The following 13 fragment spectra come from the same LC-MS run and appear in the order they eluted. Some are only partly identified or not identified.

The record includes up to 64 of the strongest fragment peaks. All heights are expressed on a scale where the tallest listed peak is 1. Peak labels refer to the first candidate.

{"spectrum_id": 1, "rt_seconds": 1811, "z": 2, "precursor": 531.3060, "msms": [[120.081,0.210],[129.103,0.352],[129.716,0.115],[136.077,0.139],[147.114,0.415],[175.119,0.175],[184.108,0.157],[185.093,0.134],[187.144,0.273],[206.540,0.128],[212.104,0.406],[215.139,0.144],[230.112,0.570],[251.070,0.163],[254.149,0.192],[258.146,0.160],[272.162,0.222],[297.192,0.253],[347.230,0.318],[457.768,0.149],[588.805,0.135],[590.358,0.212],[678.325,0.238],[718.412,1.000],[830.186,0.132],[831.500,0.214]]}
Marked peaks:
y1 147.11
y3 347.23
y6 590.36
y8 718.41
y9 831.50
b3 230.11
y1-H2O 129.10
y10-H2O(2+) 457.77
b3-H2O 212.10
int. TI-CO 187.14
int. TI 215.14
int. TIG-H2O 254.15
int. TIG 272.16
Potential peptides:
1. GATIGAGSVVTK with an M+1 precursor, probability 0.90

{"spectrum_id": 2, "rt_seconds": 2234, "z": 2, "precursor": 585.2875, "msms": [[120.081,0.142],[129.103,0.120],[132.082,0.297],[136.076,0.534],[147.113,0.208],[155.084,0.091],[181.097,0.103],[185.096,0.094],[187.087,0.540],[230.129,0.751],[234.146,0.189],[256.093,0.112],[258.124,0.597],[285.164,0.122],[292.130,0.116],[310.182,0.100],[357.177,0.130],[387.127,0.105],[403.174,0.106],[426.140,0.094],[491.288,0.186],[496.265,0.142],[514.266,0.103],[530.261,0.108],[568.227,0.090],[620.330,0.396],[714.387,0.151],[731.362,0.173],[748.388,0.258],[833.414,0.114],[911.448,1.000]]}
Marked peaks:
y1 147.11
y2 234.15
y5 491.29
y6 620.33
y7 748.39
y8 911.45
b2 258.12
y1-H2O 129.10
y7-NH3 731.36
b3-H2O 403.17
a2 230.13
int. YQ 292.13
imm Y 136.08
Potential peptides:
1. AWYQESAVSK with an M+1 precursor, probability 0.99

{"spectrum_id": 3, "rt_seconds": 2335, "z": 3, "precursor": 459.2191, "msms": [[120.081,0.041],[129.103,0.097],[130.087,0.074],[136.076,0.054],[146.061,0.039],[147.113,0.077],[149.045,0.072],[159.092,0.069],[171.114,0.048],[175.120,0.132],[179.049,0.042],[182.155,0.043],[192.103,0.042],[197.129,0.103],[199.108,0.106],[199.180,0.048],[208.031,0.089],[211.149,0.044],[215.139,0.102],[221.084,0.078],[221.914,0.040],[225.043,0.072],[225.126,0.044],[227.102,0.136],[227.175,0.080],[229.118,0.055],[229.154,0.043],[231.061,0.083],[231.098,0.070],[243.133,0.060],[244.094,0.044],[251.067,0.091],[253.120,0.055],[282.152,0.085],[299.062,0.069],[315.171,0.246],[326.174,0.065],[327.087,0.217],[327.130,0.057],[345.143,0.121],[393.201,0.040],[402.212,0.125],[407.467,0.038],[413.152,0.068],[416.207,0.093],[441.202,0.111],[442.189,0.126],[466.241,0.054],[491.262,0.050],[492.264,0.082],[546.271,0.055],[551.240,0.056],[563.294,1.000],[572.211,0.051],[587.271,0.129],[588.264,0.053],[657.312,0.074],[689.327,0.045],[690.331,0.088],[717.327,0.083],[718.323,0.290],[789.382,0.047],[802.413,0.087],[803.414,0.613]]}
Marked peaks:
y1 175.12
y3 466.24
y4 563.29
y4(2+) 282.15
y6 789.38
y10(3+) 416.21
b2 243.13
b5 587.27
y4-NH3 546.27
b2-H2O 225.13
b3-H2O 326.17
a2 215.14
int. TEN-H2O 327.13
int. TEN 345.14
imm W 159.09
Potential peptides:
1. ELTENPEPTW[Trp->Kynurenin]R, probability 0.85
2. something unlisted, probability 0.15

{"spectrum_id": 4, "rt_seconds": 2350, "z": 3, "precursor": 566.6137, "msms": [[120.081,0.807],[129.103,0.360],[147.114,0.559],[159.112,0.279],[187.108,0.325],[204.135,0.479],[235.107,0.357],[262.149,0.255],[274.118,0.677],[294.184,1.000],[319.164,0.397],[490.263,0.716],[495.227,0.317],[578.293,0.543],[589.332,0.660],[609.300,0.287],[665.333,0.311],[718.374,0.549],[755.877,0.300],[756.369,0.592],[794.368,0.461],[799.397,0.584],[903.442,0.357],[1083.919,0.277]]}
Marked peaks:
y2 262.15
y4 490.26
y5 589.33
y6 718.37
y8 903.44
b4 495.23
b6 665.33
b7 794.37
Potential peptides:
1. HDLELGEGQEVEVSR with an M+1 precursor, probability 0.90

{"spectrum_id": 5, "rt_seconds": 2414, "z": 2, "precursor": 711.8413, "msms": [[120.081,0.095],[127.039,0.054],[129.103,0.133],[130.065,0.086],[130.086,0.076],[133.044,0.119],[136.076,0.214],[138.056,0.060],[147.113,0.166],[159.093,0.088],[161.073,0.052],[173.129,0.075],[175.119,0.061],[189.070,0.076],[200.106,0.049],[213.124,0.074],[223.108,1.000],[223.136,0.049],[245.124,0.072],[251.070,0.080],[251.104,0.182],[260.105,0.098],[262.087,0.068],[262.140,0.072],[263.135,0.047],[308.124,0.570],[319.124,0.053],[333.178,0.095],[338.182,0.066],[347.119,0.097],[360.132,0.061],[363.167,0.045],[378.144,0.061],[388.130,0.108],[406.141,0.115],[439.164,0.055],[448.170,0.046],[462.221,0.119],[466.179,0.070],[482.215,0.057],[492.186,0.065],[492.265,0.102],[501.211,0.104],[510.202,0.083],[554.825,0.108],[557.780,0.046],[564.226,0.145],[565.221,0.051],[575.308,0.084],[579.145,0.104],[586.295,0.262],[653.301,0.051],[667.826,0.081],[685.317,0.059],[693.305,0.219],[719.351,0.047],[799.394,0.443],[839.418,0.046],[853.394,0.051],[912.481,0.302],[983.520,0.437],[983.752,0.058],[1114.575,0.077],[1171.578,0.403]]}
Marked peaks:
y1 147.11
y2 262.14
y3 333.18
y4 462.22
y5 575.31
y7 799.39
y8 912.48
y9 983.52
y9(2+) 492.27
y10(2+) 557.78
y11 1171.58
y11(2+) 586.30
y12(2+) 667.83
b2 251.10
b3 308.12
b4 439.16
b5 510.20
y1-H2O 129.10
y1-NH3 130.09
a2 223.11
int. GM-CO 161.07
int. GM 189.07
int. GMA 260.11
int. ISH 338.18
imm Y 136.08
Potential peptides:
1. SYGMAISHIEADK with an M+1 precursor, probability 0.99

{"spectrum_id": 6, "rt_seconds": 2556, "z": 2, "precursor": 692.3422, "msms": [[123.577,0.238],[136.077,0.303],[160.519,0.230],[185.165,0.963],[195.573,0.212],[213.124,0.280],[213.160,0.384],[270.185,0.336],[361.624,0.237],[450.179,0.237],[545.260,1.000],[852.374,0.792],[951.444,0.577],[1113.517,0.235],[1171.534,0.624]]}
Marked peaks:
y5 545.26
y8 852.37
y9 951.44
y11 1171.53
b2 213.16
b3 270.19
a2 185.17
imm Y 136.08
Potential peptides:
1. VIGYVGSYPGDEK, probability 0.90

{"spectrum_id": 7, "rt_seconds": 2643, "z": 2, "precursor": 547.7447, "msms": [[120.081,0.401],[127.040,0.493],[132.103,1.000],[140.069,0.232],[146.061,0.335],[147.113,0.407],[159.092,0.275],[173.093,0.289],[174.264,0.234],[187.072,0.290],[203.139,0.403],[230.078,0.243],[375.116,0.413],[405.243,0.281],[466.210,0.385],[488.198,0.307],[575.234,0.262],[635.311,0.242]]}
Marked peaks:
y1 132.10
y2 203.14
b4 375.12
b5 488.20
b6 575.23
Potential peptides:
1. SGDDISTTDAL, probability 0.99

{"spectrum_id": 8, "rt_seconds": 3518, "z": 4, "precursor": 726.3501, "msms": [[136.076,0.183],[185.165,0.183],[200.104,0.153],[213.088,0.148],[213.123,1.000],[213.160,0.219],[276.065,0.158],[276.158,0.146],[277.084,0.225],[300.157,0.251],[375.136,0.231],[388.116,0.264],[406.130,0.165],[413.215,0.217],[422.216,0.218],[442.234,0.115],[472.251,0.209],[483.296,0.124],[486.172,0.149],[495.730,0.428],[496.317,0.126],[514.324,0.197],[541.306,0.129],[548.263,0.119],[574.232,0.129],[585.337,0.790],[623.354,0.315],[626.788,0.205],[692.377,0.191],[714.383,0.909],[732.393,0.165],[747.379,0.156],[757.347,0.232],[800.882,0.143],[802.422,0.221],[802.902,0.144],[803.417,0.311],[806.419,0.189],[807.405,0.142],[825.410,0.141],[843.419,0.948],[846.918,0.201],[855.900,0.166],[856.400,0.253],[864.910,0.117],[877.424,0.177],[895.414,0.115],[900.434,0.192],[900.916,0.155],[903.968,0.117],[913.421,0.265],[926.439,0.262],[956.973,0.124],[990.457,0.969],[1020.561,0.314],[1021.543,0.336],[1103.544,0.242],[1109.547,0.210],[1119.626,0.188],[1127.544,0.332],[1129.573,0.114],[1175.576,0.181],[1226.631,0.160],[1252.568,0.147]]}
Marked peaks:
y2 276.16
y3 413.22
y7 913.42
y9 1127.54
y10 1226.63
y13(2+) 800.88
y14(2+) 864.91
y15(2+) 900.43
y16(2+) 956.97
b4 472.25
b5 585.34
b6 714.38
b7 843.42
b7(2+) 422.22
b8 990.46
b8(2+) 495.73
b9 1103.54
y7-H2O 895.41
y9-H2O 1109.55
y14-H2O(2+) 855.90
y14-NH3(2+) 856.40
b7-H2O 825.41
int. AQ 200.10
int. C[Carbamidomethyl]D 276.07
int. EM[Oxidation] 277.08
int. C[Carbamidomethyl]DV 375.14
int. EEM[Oxidation]-H2O 388.12
int. EEM[Oxidation] 406.13
Potential peptides:
1. RVDTLEEM[Oxidation]LAQC[Carbamidomethyl]DVVTINC[Carbamidomethyl]P[Oxidation]LHEK, probability 0.45
2. something unlisted, probability 0.55

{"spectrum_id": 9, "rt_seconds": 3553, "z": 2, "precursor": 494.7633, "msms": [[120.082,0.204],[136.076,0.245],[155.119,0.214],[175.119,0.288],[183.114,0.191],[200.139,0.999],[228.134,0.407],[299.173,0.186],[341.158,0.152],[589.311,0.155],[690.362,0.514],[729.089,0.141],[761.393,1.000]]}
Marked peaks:
y1 175.12
y4 589.31
y5 690.36
y6 761.39
b2 228.13
b3 299.17
a2 200.14
Potential peptides:
1. NLATWLDR, probability 0.99

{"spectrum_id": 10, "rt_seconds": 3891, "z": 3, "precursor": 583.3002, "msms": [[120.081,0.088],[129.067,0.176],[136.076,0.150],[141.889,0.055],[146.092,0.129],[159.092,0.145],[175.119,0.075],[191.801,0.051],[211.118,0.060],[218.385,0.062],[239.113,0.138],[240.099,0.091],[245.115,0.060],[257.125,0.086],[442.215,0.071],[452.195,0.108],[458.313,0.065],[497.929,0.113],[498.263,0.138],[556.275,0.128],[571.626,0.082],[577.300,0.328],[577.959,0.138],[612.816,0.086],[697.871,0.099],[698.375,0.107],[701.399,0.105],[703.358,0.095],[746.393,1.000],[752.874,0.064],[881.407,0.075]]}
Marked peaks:
y1 175.12
y4 458.31
y6 701.40
y10(2+) 556.28
y11(2+) 612.82
y13(2+) 697.87
y14(2+) 746.39
b2 257.13
b2-H2O 239.11
b2-NH3 240.10
precursor-H2O(3+) 577.30
y13(2+) isotope 698.38
Potential peptides:
1. QQPGLLGTTENELGLR, carrying a sodium ion in place of a proton (+21.982 Da) at an undetermined site, probability 0.40
2. something unlisted, probability 0.60

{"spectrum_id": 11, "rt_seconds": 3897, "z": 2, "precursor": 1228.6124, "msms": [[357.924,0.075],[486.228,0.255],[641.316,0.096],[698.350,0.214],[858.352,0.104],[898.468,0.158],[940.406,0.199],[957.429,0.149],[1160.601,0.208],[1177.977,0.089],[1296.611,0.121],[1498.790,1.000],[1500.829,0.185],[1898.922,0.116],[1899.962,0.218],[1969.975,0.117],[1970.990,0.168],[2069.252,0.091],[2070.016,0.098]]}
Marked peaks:
y6 641.32
y7 698.35
y9 898.47
y11 1160.60
y14 1498.79
y18 1898.92
y19 1969.98
b5 486.23
b9 858.35
b10 957.43
b10-NH3 940.41
y19 isotope 1970.99
Potential peptides:
1. NTGNVAGDEVPQLYVSLGGPNEPK with an M+1 precursor, probability 0.90

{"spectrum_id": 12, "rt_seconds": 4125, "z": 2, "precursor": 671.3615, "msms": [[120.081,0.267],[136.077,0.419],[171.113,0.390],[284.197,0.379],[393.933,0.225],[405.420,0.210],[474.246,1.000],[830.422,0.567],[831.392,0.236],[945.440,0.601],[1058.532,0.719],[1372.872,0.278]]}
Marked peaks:
y3 474.25
y7 830.42
y8 945.44
y9 1058.53
b2 171.11
b3 284.20
Potential peptides:
1. VAIIDGLADPW[Oxidation]R, probability 0.35
2. something unlisted, probability 0.65

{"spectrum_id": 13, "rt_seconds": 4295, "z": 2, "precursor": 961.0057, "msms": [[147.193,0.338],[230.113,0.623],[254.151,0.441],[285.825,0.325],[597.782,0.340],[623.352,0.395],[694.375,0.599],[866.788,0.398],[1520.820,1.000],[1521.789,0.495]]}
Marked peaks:
y5 623.35
y6 694.38
y15 1520.82
b3-H2O 254.15
int. TQ 230.11
Potential peptides:
1. GLTQGGSNADVLIAEAYLK with an M+1 precursor, probability 0.55
2. something unlisted, probability 0.45

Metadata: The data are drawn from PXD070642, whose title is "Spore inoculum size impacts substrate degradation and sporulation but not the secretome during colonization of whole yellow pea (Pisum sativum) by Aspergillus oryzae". Organisms in this study: Lathyrus oleraceus and Aspergillus oryzae RIB40. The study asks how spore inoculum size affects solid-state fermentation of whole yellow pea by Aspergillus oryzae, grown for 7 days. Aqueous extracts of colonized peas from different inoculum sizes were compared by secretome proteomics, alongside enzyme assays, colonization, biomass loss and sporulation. Aqueous extracts of colonized peas; SDC lysis, TCEP/CAA reduction-alkylation, Lys-C/trypsin digestion, C18 cleanup; nanoLC C18 85 min gradient, Orbitrap Exploris 480 DDA HCD, technical triplicates. Recorded for this sample: material: aqueous extract of colonized pea; time: 7 days; medium: whole yellow pea (solid-state fermentation). The proteins had been digested by trypsin. Note that the instrument was Orbitrap Exploris 480.